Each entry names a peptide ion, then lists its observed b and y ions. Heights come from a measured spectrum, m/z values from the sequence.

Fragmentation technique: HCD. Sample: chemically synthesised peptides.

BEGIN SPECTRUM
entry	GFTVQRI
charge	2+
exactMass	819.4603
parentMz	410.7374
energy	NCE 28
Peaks
  132.102; I=4 <y1>
  205.097; I=22 <b2>
  258.169; I=5 <y4 2+>
  288.203; I=7 <y2>
  306.145; I=11 <b3>
  308.692; I=8 <y5 2+>
  345.190; I=10 <b6 2+>
  416.262; I=65 <y3>
  515.330; I=45 <y4>
  616.378; I=100 <y5>
  689.373; I=3 <b6>
END SPECTRUM

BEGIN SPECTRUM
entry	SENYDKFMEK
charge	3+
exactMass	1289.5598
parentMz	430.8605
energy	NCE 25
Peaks
  147.113; I=26 <y1>
  217.082; I=34 <b2>
  276.155; I=9 <y2>
  277.636; I=2 <y4 2+>
  331.125; I=3 <b3>
  341.683; I=5 <y5 2+>
  399.197; I=7 <y6 2+>
  407.196; I=10 <y3>
  480.728; I=30 <y7 2+>
  494.188; I=1 <b4>
  537.750; I=100 <y8 2+>
  554.264; I=21 <y4>
  602.271; I=23 <y9 2+>
  609.215; I=1 <b5>
  682.359; I=8 <y5>
  737.310; I=1 <b6>
  797.386; I=19 <y6>
  884.378; I=1 <b7>
  960.450; I=6 <y7>
END SPECTRUM

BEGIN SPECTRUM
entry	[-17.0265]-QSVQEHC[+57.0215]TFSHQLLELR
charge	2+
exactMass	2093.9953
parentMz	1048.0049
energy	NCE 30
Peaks
  175.119; I=67 <y1>
  288.203; I=60 <y2>
  298.140; I=7 <b3>
  417.246; I=30 <y3>
  426.198; I=24 <b4>
  530.330; I=23 <y4>
  555.241; I=11 <b5>
  643.414; I=32 <y5>
  692.300; I=68 <b6>
  702.359; I=13 <y11 2+>
  726.802; I=6 <b12 2+>
  770.888; I=100 <y12 2+>
  771.472; I=13 <y6>
  783.344; I=8 <b13 2+>
  835.409; I=26 <y13 2+>
  839.886; I=6 <b14 2+>
  852.331; I=34 <b7>
  899.439; I=17 <y14 2+>
  904.407; I=11 <b15 2+>
  908.531; I=37 <y7>
  948.973; I=8 <y15 2+>
  953.378; I=17 <b8>
  995.563; I=45 <y8>
  1100.447; I=14 <b9>
  1142.632; I=36 <y9>
  1187.479; I=8 <b10>
  1243.679; I=52 <y10>
  1324.537; I=10 <b11>
  1403.710; I=68 <y11>
  1452.596; I=12 <b12>
  1540.769; I=21 <y12>
  1565.680; I=10 <b13>
  1669.812; I=7 <y13>
  1678.764; I=9 <b14>
  1807.807; I=11 <b15>
  1920.891; I=7 <b16>
END SPECTRUM

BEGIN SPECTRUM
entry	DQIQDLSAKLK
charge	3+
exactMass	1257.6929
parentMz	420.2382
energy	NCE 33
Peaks
  147.113; I=44 <y1>
  230.168; I=3 <y4 2+>
  244.093; I=100 <b2>
  260.197; I=33 <y2>
  273.684; I=12 <y5 2+>
  330.226; I=10 <y6 2+>
  357.177; I=34 <b3>
  387.740; I=6 <y7 2+>
  388.292; I=20 <y3>
  451.769; I=8 <y8 2+>
  459.329; I=26 <y4>
  485.235; I=3 <b4>
  508.311; I=5 <y9 2+>
  546.361; I=68 <y5>
  600.262; I=4 <b5>
  659.445; I=16 <y6>
  774.472; I=36 <y7>
  902.531; I=7 <y8>
END SPECTRUM

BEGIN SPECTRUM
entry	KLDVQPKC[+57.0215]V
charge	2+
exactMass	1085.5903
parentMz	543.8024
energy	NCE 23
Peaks
  242.186; I=11 <b2>
  278.117; I=85 <y2>
  357.213; I=17 <b3>
  406.212; I=5 <y3>
  456.282; I=15 <b4>
  485.263; I=91 <b8 2+>
  503.265; I=100 <y4>
  584.340; I=54 <b5>
  631.323; I=18 <y5>
  681.393; I=5 <b6>
  730.392; I=25 <y6>
  809.488; I=90 <b7>
  845.419; I=54 <y7>
  958.503; I=51 <y8>
END SPECTRUM

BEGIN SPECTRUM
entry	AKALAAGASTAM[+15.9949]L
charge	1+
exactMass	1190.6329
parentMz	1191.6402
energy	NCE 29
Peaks
  200.139; I=6 <b2>
  271.176; I=7 <b3>
  279.137; I=19 <y2>
  350.174; I=11 <y3>
  384.261; I=10 <b4>
  451.222; I=10 <y4>
  455.298; I=21 <b5>
  526.335; I=51 <b6>
  538.254; I=12 <y5>
  583.356; I=43 <b7>
  609.291; I=5 <y6>
  654.393; I=100 <b8>
  666.313; I=23 <y7>
  737.350; I=35 <y8>
  741.425; I=58 <b9>
  808.387; I=23 <y9>
  842.473; I=52 <b10>
  913.510; I=92 <b11>
  921.471; I=12 <y10>
  992.508; I=8 <y11>
  1060.546; I=46 <b12>
END SPECTRUM

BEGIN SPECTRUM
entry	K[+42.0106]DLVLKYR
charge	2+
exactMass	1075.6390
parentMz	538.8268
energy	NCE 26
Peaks
  175.119; I=16 <y1>
  286.140; I=63 <b2>
  338.182; I=30 <y2>
  396.261; I=39 <y6 2+>
  399.224; I=64 <b3>
  453.774; I=7 <y7 2+>
  466.277; I=41 <y3>
  498.292; I=27 <b4>
  579.361; I=100 <y4>
  611.376; I=9 <b5>
  678.430; I=59 <y5>
  739.471; I=3 <b6>
  791.514; I=72 <y6>
  902.535; I=9 <b7>
  906.541; I=39 <y7>
END SPECTRUM

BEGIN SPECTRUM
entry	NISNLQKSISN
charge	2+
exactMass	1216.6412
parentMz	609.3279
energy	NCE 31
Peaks
  133.061; I=50 <y1>
  220.093; I=91 <y2>
  228.134; I=100 <b2>
  315.166; I=35 <b3>
  420.209; I=5 <y4>
  429.209; I=8 <b4>
  542.293; I=18 <b5>
  548.304; I=42 <y5>
  670.352; I=8 <b6>
  676.362; I=37 <y6>
  789.446; I=18 <y7>
  885.479; I=20 <b8>
  903.489; I=22 <y8>
  990.521; I=97 <y9>
  998.563; I=14 <b9>
END SPECTRUM

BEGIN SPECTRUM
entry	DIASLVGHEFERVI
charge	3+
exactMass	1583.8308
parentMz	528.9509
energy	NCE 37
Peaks
  132.102; I=5 <y1>
  229.118; I=48 <b2>
  231.170; I=3 <y2>
  300.155; I=9 <b3>
  387.187; I=2 <b4>
  387.271; I=13 <y3>
  465.246; I=43 <y7 2+>
  493.756; I=40 <y8 2+>
  516.314; I=10 <y4>
  543.291; I=41 <y9 2+>
  599.833; I=19 <y10 2+>
  643.349; I=29 <y11 2+>
  663.382; I=37 <y5>
  678.867; I=45 <y12 2+>
  792.425; I=54 <y6>
  793.420; I=20 <b8>
  929.484; I=26 <y7>
  986.505; I=100 <y8>
  1085.574; I=30 <y9>
  1198.658; I=3 <y10>
END SPECTRUM